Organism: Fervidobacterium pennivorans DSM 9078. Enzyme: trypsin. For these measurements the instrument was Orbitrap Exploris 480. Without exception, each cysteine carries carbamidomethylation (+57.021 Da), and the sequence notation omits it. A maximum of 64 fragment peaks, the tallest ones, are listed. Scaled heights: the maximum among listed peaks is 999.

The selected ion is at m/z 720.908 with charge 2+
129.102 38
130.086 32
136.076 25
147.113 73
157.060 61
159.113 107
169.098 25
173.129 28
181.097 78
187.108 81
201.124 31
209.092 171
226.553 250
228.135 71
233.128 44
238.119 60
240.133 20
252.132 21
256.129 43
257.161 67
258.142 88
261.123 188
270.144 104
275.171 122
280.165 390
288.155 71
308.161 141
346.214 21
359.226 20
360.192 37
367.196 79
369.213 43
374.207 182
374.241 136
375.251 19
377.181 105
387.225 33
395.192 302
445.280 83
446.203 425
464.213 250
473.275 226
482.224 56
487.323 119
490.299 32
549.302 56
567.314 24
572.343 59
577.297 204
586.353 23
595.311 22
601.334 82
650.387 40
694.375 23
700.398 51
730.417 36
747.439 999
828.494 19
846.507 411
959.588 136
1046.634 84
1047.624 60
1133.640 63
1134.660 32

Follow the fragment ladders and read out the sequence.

The precursor's neutral mass is 1439.801 Da, given m/z 720.908 and charge 2+.

y series (read from the C-terminus; start 19.018, water plus a proton):
y1 147.113: +128.095 = K
y2 275.171: +128.058 = Q
y3 374.241: +99.070 = V
y4 487.323: +113.082 = L/I
y5 650.387: +163.064 = Y
y6 747.439: +97.052 = P
y7 846.507: +99.068 = V
y8 959.588: +113.081 = L/I
Intact peptide (MH+) less the final y ion: 481.22 = an unassigned stretch

b fragments, read from the N-terminus, starting with one proton (1.007):
b2 209.092: +208.085 = a gap that fits A + H (order open)
b3 308.161: +99.069 = V
b4 395.192: +87.031 = S
b5 482.224: +87.032 = S
b6 595.311: +113.087 = L/I
b7 694.375: +99.064 = V

So far the sequence reads <208.085>VSSLVPYLVQK, with masses in place of the unread parts. Mass does not tell L from I, so L stands for either.

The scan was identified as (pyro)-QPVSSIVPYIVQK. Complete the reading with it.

The gap of 208.085 is (pyro)-QP, calculated 208.085.
The whole peptide comes to 1439.802 Da, against 1439.801 measured.

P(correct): 99%
Labelled peaks: 747.44 is y6 | 846.51 is y7 | 280.17 is a3 | 395.19 is b4 | 464.21 is b5-H2O | 473.28 is internal IVPY | 577.30 is b6-H2O | 261.12 is internal PY | 374.21 is internal PYI | 209.09 is b2 | 308.16 is b3 | 959.59 is y8 | 374.24 is y3 | 275.17 is y2 | 487.32 is y4 | 159.11 is internal VS-CO | 377.18 is b4-H2O | 270.14 is internal SSI-H2O | 258.14 is y2-NH3 | 601.33 is internal PYIVQ | 187.11 is internal VS | 367.20 is a4 | 181.10 is a2 | 147.11 is y1 | 228.14 is internal VQ | 288.16 is internal SSI | 257.16 is y2-H2O | 482.22 is b5 | 233.13 is internal PY-CO | 650.39 is y5 | 129.10 is y1-H2O | 360.19 is internal VPY | 730.42 is y6-NH3 | 387.23 is internal VSSI | 130.09 is y1-NH3 | 201.12 is internal SI | 173.13 is internal SI-CO | 136.08 is imm Y | 169.10 is internal VS-H2O | 567.31 is a6 | 694.38 is b7 | 595.31 is b6